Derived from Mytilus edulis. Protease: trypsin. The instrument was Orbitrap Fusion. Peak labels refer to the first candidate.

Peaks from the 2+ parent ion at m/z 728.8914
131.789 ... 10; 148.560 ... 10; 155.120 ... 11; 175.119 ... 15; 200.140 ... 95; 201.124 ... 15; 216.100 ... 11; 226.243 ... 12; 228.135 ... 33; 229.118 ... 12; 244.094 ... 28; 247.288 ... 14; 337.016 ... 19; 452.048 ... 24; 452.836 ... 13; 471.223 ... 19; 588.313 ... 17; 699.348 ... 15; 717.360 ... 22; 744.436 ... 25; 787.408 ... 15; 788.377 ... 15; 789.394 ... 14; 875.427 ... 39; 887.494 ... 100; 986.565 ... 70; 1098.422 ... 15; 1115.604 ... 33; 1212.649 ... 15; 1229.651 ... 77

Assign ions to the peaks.
175.12 (y1 +R); 744.44 (y6); 887.49 (y7 +E(+14.02)); 986.57 (y8 +V); 1115.60 (y9 +E); 1229.65 (y10 +N); 228.14 (b2 +NI); 471.22 (b4 +NE); 200.14 (a2); 201.12 (EV-CO internal); 216.10 (NE-CO internal); 229.12 (EV internal); 244.09 (NE internal)

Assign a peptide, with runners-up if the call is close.
NINEVE(+14.02)NQILTR
Reliability: 90%

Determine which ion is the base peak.
That's y7 at m/z 887.494, in other words the last 7 residues (ENQILTR), charge 1+.

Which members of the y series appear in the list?
y1, y6, y7, y8, y9 and y10.

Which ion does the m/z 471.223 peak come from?
The peak at m/z 471.223 is b4: the first 4 residues (NINE), charge 1+.